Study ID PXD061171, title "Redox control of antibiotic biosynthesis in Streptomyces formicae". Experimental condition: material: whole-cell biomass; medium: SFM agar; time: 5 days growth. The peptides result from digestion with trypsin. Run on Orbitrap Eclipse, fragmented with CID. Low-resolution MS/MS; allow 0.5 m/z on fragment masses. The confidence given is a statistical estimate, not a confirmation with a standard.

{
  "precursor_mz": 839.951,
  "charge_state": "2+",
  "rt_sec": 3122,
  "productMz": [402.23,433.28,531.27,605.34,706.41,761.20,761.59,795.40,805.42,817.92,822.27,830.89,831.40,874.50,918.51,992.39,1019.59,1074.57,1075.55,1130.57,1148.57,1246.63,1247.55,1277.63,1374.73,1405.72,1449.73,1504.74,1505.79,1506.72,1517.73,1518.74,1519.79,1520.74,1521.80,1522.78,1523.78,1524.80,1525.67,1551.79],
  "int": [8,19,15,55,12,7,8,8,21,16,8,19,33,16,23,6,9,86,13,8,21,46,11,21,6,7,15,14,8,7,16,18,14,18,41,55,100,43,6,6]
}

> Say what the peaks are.
y3 +QVR: 402.23
y4 +E: 531.27
y7 +LTE: 874.50
y9 +TV: 1074.57
y11 +GD: 1246.63
b1 +[TMTpro]-Q: 433.28
b3 +GD: 605.34
b4 +T: 706.41
b5 +V: 805.42
b6 +L: 918.51
b7 +T: 1019.59
b8 +E: 1148.57
b9 +E: 1277.63
b10 +Q: 1405.72
b11 +V: 1504.74
b8-H2O: 1130.57
parent-H2O^2: 831.40
y9+i: 1075.55
y11+i: 1247.55
b11+i: 1505.79

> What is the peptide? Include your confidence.
[TMTpro]-QGDTVLTEEQVR 0.99

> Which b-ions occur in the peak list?
b1, b3, b4, b5, b6, b7, b8, b9, b10 and b11.

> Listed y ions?
y3, y4, y7, y9 and y11.

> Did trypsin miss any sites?
No site was missed.

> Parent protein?
Enoyl-CoA hydratase / 3-hydroxyacyl-CoA dehydrogenase / 3-hydroxybutyryl-CoA epimerase (KY5_6197c, A0A291QIE8), residues 628 to 639.